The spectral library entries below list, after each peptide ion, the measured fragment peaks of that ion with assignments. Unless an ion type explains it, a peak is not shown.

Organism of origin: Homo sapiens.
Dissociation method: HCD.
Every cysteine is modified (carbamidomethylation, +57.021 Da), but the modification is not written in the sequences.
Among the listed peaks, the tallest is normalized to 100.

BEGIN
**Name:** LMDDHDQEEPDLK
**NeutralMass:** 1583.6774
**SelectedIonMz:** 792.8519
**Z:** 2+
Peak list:
110.07/4% <H immonium>
129.10/26% <y1-H2O>
130.09/15% <y1-NH3>
147.11/45% <y1>
213.09/28% <internal PD>
217.14/35% <a2>
242.19/6% <y2-H2O>
245.13/6% <b2>
253.09/5% <internal DH>
260.20/100% <y2>
326.17/5% <internal PDL>
368.12/4% <internal DDH>
375.22/13% <y3>
454.27/6% <y4-H2O>
472.28/86% <y4>
499.17/4% <internal MDDH>
555.76/25% <y9++>
584.25/13% <a5>
601.32/16% <y5>
604.27/4% <y10-H2O++>
612.24/19% <b5>
613.27/26% <y10++>
670.79/42% <y11++>
719.80/5% <b12++>
727.27/31% <b6>
730.37/14% <y6>
736.31/34% <y12++>
783.85/23% <prec-H2O++>
784.34/31% <prec-NH3++>
841.39/5% <y7-NH3>
855.33/21% <b7>
858.42/6% <y7>
973.46/29% <y8>
984.37/27% <b8>
1085.42/4% <a9>
1095.41/7% <b9-H2O>
1110.50/12% <y9>
1113.42/78% <b9>
1225.54/6% <y10>
1307.48/5% <b11-H2O>
1308.49/6% <b11-NH3>
1325.51/55% <b11>
1340.57/27% <y11>
1438.58/21% <b12>
END
Match confidence: firm, 99%

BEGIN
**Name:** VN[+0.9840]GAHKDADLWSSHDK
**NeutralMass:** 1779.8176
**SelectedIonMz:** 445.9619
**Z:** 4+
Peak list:
110.07/15% <H immonium>
129.10/4% <y1-H2O>
130.09/4% <y1-NH3>
147.11/5% <y1>
159.09/59% <W immonium>
173.06/5% <internal N[+0.9840]G>
187.11/13% <a2>
215.10/11% <b2>
225.10/6% <internal SH>
253.09/10% <internal HD>
262.14/14% <y2>
266.12/4% <internal GAH>
287.13/5% <y5++>
312.13/7% <internal SSH>
340.12/5% <internal SHD>
371.66/12% <y6-NH3++>
380.17/11% <y6++>
399.20/16% <y3>
427.16/14% <internal SSHD>
436.72/7% <y7++>
462.21/8% <b5-H2O>
486.23/24% <y4>
511.75/4% <b10++>
522.91/6% <y14+++>
523.25/8% <y14+++ 13C>
555.25/20% <y5-H2O>
561.26/21% <y15+++>
573.26/100% <y5>
719.83/5% <y12++>
720.34/6% <y12++ 13C>
741.33/4% <y6-H2O>
759.34/53% <y6>
872.42/7% <y7>
END
Match confidence: firm, 99%

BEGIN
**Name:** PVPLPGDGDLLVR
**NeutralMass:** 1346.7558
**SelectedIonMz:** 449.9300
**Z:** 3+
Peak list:
145.06/3% <internal GD-CO>
155.08/7% <internal PG>
158.09/3% <y1-NH3>
169.13/42% <a2>
173.06/7% <internal GD>
175.12/37% <y1>
183.15/35% <internal PL-CO>
185.17/4% <internal LV-CO>
197.13/50% <b2>
199.18/5% <internal LL-CO>
201.12/6% <internal DL-CO>
211.15/26% <internal PL>
213.16/3% <internal LV>
227.18/4% <internal LL>
229.12/3% <internal DL>
250.68/5% <y4++>
257.16/9% <y2-NH3>
270.11/43% <internal PGD>
274.19/54% <y2>
286.14/4% <internal GDL>
288.08/5% <internal DGD>
294.18/38% <b3>
308.20/4% <y5++>
327.13/9% <internal PGDG>
345.11/3% <internal GDGD>
365.22/6% <internal PLPG>
370.25/5% <y3-NH3>
379.27/15% <a4>
387.27/100% <y3>
407.27/67% <b4>
442.16/48% <internal PGDGD>
462.25/12% <y9-H2O++>
471.26/20% <y9++>
480.25/7% <internal PLPGD>
500.36/76% <y4>
561.34/6% <b6>
615.38/24% <y5>
654.40/4% <y6-H2O>
672.41/38% <y6>
769.42/4% <y7-H2O>
787.43/18% <y7>
826.45/12% <y8-H2O>
830.41/4% <b9-H2O>
844.46/28% <y8>
848.42/12% <b9>
923.50/8% <y9-H2O>
941.51/13% <y9>
943.50/4% <b10-H2O>
END
Match confidence: firm, 99%

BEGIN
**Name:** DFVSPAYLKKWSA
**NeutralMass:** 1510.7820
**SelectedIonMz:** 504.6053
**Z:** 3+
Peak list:
120.08/22% <F immonium>
136.08/4% <Y immonium>
141.10/6% <internal PA-CO>
157.10/4% <internal SP-CO>
159.09/3% <W immonium>
159.11/5% <internal VS-CO>
169.10/9% <internal PA>
185.09/6% <internal SP>
187.11/6% <internal VS>
235.11/100% <a2>
245.09/3% <b2-H2O>
256.13/7% <internal SPA>
263.10/23% <b2>
332.16/7% <internal PAY>
419.20/4% <internal SPAY>
445.25/3% <internal PAYL>
448.26/3% <y7++>
483.78/6% <y8++>
491.27/10% <y4>
523.30/3% <y9-H2O++>
532.30/56% <y9++>
566.82/3% <b10-NH3++>
575.82/44% <y10++>
619.36/11% <y5>
625.36/9% <y11++>
732.45/15% <y6>
895.51/18% <y7>
966.55/14% <y8>
1063.60/10% <y9>
END
Match confidence: firm, 99%

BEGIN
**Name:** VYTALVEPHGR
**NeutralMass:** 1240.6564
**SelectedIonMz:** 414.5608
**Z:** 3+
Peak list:
110.07/15% <H immonium>
136.08/94% <Y immonium>
145.10/19% <internal TA-CO>
157.13/9% <internal AL-CO>
173.09/29% <internal TA>
175.12/7% <y1>
185.13/9% <internal AL>
185.16/16% <internal LV-CO>
201.12/22% <internal VE-CO>
213.16/12% <internal LV>
229.12/8% <internal VE>
232.14/10% <y2>
233.63/16% <y4++>
235.12/4% <internal PH>
235.14/62% <a2>
263.14/13% <b2>
286.18/23% <internal TAL>
289.15/10% <y5-H2O++>
347.68/4% <y6++>
369.20/9% <y3>
404.23/13% <y7++>
439.74/3% <y8++>
449.23/9% <y4-NH3>
466.25/100% <y4>
577.28/12% <y5-H2O>
595.29/54% <y5>
694.36/59% <y6>
807.45/28% <y7>
878.48/14% <y8>
END
Match confidence: firm, 99%